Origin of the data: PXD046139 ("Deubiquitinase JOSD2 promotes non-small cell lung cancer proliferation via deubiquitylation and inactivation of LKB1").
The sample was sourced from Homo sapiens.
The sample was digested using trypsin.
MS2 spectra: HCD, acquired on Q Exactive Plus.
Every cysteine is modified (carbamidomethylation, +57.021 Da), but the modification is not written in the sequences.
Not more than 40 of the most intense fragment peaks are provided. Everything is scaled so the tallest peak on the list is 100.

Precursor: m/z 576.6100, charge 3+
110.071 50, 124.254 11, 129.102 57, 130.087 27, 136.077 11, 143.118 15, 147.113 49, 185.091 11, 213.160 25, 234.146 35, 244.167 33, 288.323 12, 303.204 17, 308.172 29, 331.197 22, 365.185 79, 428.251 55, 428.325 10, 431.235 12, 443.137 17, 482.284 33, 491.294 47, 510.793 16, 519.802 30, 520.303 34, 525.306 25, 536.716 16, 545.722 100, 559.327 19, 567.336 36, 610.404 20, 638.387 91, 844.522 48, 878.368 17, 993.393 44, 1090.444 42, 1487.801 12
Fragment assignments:
mz,ion
147.113,y1 +K
244.167,y2 +P
331.197,y3 +S
878.368,y8
993.393,y9 +D
1090.444,y10 +P
545.722,y10++
428.251,b4
525.306,b5 +P
638.387,b6 +L
129.102,y1-H2O
130.087,y1-NH3
536.716,y10-H2O++
185.091,SP internal
Rank 1: KELGPLPDDDDMASPK
Confidence in the match: very strong
Could also be: nothing close
Calculated monoisotopic mass: 1726.8084 Da; Mass error: -0.1 ppm; Backbone bonds with an ion: 8 of 15; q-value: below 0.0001; Protein match: Protein polybromo-1 (PBRM1, Q86U86); Species: Homo sapiens; Residues the ladder does not order: K1-G4, D9-A13